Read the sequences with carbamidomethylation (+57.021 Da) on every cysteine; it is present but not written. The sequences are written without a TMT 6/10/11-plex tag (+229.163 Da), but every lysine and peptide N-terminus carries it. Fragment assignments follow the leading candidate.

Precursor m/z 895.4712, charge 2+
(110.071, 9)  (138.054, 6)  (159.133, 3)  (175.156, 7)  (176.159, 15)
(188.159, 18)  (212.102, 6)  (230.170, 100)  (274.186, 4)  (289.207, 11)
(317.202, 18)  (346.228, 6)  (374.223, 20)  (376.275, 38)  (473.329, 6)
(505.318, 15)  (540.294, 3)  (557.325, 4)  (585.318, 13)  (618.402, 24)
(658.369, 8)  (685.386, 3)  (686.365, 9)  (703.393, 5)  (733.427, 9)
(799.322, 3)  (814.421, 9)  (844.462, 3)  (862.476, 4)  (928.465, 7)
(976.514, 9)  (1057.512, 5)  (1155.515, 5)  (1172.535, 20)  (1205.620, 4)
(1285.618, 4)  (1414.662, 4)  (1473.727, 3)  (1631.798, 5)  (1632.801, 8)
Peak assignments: 376.28 (y1) | 505.32 (y2) | 618.40 (y3) | 733.43 (y4) | 862.48 (y5) | 976.51 (y6) | 1205.62 (y8) | 1473.73 (y11) | 317.20 (b1) | 374.22 (b2) | 585.32 (b4) | 686.37 (b5) | 814.42 (b6) | 928.47 (b7) | 1057.51 (b8) | 1172.54 (b9) | 1285.62 (b10) | 1414.66 (b11) | 844.46 (y5-H2O) | 1155.52 (b9-NH3) | 289.21 (a1) | 346.23 (a2) | 557.33 (a4) | 658.37 (a5) | 212.10 (internal PN) | 230.17 (intact tag)
Call: SGPNTQNEDIEK
Certainty: high
Also possible: -
PTMs: only the fixed ones; Formula: C69[13C]8H126N18[15N]2O28; Precursor mass error: +1.1 ppm; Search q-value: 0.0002; Protein: Ribosome biogenesis protein BMS1 homolog (BMS1, Q14692); Residues: 796-807; Protein's organism: Homo sapiens; Order taken from the database: P3-N4

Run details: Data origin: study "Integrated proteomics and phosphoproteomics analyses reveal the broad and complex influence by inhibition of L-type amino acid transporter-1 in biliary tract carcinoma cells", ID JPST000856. Sample: Homo sapiens. Peptides were generated by digestion with trypsin. Data were collected on Q Exactive.